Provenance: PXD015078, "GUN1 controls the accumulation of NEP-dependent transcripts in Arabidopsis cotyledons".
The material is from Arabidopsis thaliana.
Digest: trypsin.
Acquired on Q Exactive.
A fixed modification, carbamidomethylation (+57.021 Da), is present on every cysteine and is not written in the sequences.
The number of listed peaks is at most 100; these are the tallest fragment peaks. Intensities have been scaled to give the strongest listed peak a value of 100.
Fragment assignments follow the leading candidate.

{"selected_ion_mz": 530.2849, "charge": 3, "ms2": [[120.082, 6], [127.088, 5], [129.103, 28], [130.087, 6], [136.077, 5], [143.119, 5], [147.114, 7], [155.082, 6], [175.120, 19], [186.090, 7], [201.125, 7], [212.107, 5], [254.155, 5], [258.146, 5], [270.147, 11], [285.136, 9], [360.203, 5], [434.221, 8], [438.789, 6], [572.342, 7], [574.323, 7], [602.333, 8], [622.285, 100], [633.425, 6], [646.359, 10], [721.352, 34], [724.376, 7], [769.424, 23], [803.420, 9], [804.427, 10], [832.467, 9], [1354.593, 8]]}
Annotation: 175.120 [y1]; 186.090 [internal NA]; 434.221 [y3]; 622.285 [y5]; 721.352 [y6]; 769.424 [b7]
Suggested sequence: LKVENANVVGMMQR
P(correct): 90%
PTMs: none; Elemental formula: C66H117N21O20S2; Precursor mass error: +6.5 ppm; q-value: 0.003; Precursor neutral mass: 1587.833 Da; Residues whose order the peaks leave open: L1-N7, G10-M11, M12-Q13